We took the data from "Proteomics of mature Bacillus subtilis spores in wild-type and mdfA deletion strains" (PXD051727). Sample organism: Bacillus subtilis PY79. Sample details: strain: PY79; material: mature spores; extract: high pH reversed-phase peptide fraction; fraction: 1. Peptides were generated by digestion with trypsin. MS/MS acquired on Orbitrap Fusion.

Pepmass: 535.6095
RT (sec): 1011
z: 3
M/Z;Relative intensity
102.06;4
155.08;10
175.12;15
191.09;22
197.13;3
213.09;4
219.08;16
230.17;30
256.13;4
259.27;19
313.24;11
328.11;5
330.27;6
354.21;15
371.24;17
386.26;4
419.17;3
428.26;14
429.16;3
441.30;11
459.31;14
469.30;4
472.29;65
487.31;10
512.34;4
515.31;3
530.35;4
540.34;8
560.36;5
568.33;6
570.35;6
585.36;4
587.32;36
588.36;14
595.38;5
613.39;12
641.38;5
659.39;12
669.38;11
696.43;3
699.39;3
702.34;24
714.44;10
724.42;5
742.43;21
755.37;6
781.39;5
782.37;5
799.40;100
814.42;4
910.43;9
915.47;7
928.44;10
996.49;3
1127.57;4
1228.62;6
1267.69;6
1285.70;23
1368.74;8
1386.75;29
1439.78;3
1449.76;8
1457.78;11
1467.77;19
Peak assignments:
  175.12 y1 +R
  371.24 y3 +PV
  472.29 y4 +T
  587.32 y5 +D
  702.34 y6 +D
  799.40 y7 +P
  928.44 y8 +E
  1285.70 y9 +K[TMT6plex]
  1386.75 y10 +T
  1457.78 y11 +A
  219.08 b2 +M[Oxidation]A
  354.21 y3-NH3
  781.39 y7-H2O
  782.37 y7-NH3
  910.43 y8-H2O
  1267.69 y9-H2O
  1368.74 y10-H2O
  1439.78 y11-H2O
  155.08 b2-CH4SO
  256.13 b3-CH4SO
  613.39 b4-CH4SO
  742.43 b5-CH4SO
  191.09 a2
  197.13 int(PV)
  213.09 int(PD)
  328.11 int(PDD)
  429.16 int(PDDT)
  441.30 int(TK[TMT6plex]-H2O)
  459.31 int(TK[TMT6plex])
  469.30 int(K[TMT6plex]E-H2O)
  487.31 int(K[TMT6plex]E)
  512.34 int(ATK[TMT6plex]-H2O)
  530.35 int(ATK[TMT6plex])
  570.35 int(TK[TMT6plex]E-H2O)
  588.36 int(TK[TMT6plex]E)
  659.39 int(ATK[TMT6plex]E)
  699.39 int(K[TMT6plex]EPD)
  102.06 imm(E)
  230.17 whole tag
Sequence: M[Oxidation]ATK[TMT6plex]EPDDTPVR
ID confidence: 0.99
Molecular formula: C64[13C]4H114N17[15N]O24S; Calculated mass: 1603.8079 Da; Precursor mass error: -0.7 ppm; Explained intensity: 77%; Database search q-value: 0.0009; Taxon: Bacillus subtilis; Observed mass: 1603.807 Da